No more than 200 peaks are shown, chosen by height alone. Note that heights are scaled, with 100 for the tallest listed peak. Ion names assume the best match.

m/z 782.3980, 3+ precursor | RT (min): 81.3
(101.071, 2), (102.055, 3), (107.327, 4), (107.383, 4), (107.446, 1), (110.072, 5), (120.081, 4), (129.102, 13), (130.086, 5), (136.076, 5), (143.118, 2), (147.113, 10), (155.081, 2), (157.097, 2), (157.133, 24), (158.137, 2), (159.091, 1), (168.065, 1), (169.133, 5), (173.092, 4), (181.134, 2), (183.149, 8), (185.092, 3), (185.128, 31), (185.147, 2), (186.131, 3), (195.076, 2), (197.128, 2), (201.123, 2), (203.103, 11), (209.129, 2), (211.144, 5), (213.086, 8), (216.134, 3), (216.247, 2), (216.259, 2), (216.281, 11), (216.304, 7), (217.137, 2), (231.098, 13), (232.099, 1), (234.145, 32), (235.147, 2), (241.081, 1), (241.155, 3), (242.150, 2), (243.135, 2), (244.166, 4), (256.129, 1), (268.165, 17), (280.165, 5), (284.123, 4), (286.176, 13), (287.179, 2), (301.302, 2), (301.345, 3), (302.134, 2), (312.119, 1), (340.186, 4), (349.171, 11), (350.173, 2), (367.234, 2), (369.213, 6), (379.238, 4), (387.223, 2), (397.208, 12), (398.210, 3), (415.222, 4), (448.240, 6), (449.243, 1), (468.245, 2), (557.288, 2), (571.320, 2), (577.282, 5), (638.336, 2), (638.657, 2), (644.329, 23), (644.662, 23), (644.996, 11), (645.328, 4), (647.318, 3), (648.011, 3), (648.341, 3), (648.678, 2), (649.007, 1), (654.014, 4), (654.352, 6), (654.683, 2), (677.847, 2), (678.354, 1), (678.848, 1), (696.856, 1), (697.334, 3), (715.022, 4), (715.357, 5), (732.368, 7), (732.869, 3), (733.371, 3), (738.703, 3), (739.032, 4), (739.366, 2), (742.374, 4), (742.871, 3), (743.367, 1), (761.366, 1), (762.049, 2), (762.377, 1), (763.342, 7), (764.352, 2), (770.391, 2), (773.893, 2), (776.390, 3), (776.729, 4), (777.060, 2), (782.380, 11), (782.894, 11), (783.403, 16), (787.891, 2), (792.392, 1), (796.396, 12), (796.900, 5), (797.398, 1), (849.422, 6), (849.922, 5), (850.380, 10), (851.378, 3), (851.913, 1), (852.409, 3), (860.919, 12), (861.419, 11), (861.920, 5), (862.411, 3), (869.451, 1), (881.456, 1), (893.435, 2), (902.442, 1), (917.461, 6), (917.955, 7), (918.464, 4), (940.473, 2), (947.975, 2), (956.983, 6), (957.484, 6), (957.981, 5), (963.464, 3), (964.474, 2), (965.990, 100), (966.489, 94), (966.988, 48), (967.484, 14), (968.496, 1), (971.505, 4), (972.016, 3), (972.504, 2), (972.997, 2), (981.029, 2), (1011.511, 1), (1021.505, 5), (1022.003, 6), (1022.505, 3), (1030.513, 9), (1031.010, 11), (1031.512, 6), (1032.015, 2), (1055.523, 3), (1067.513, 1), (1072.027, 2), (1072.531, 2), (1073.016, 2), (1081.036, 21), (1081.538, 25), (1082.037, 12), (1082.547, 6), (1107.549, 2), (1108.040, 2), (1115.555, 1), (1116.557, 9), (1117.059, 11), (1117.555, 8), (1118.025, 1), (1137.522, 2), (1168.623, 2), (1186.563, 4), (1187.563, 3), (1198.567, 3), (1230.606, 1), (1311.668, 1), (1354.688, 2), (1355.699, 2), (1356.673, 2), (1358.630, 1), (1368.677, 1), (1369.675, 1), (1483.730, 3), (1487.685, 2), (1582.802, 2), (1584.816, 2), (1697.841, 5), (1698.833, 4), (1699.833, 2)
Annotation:
immonium Q 101.071
immonium E 102.055
y1-H2O 129.102
y1-NH3 130.086
y1 147.113
internal-AT-H2O 155.081
a2 157.133
a2 M+1 158.137
internal-AT 173.092
internal-PL-CO 183.149
b2 185.128
b2 M+1 186.131
internal-SL 201.123
internal-TE-CO 203.103
internal-PL 211.144
internal-TE-H2O 213.086
y2-H2O 216.134
internal-TE 231.098
internal-TE M+1 232.099
y2 234.145
y2 M+1 235.147
internal-LE 243.135
b3-H2O 268.165
internal-ATE-H2O 284.123
b3 286.176
b3 M+1 287.179
internal-ATE 302.134
internal-EPL 340.186
y3 349.171
y3 M+1 350.173
a4 387.223
b4-H2O 397.208
b4-H2O M+1 398.210
b4 415.222
y4 448.240
y4 M+1 449.243
internal-PLEQ 468.245
y5 577.282
y12 2+ 647.318
y13 2+ 696.856
y14 2+ 732.368
y14 2+ M+1 732.869
y14 2+ M+2 733.371
y7 763.342
y7 M+1 764.352
prec-H2O 3+ 776.390
prec-H2O 3+ M+1 776.729
prec-H2O 3+ M+2 777.060
y15-NH3 2+ 787.891
y15 2+ 796.396
y15 2+ M+1 796.900
y15 2+ M+2 797.398
y8 850.380
y8 M+1 851.378
y16-H2O 2+ 851.913
y16-NH3 2+ 852.409
y16 2+ 860.919
y16 2+ M+1 861.419
y16 2+ M+2 861.920
y17 2+ 917.461
y17 2+ M+1 917.955
y17 2+ M+2 918.464
b18-H2O 2+ 940.473
y18-H2O 2+ 956.983
y18-H2O 2+ M+1 957.484
y18-H2O 2+ M+2 957.981
y9 963.464
y9 M+1 964.474
y18 2+ 965.990
y18 2+ M+1 966.489
y18 2+ M+2 966.988
y18 2+ M+3 967.484
y19-H2O 2+ 1021.505
y19-H2O 2+ M+1 1022.003
y19-H2O 2+ M+2 1022.505
y19 2+ 1030.513
y19 2+ M+1 1031.010
y19 2+ M+2 1031.512
y19 2+ M+3 1032.015
y20-H2O 2+ 1072.027
y20-H2O 2+ M+1 1072.531
y20 2+ 1081.036
y20 2+ M+1 1081.538
y20 2+ M+2 1082.037
y20 2+ M+3 1082.547
y21-H2O 2+ 1107.549
y21 2+ 1116.557
y21 2+ M+1 1117.059
y21 2+ M+2 1117.555
y11 1137.522
Best candidate: LATEPLEQAVRSSLSGEEVDSK
Est. probability: 0.99
Could also be: none
Mods: none
Formula: C98H165N27O39
Bonds covered: 19 of 21
Order not fixed by the main ion series: G16-E17

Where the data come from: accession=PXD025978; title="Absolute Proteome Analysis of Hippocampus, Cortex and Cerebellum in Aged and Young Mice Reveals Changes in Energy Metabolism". In terms of species, the sample is from Mus musculus. Sample conditions: strain: C57BL/10J; extract: SDS lysate, MED FASP LysC and trypsin digest. The peptides come from proteins digested with trypsin. Run on Q Exactive HF, fragmented with HCD.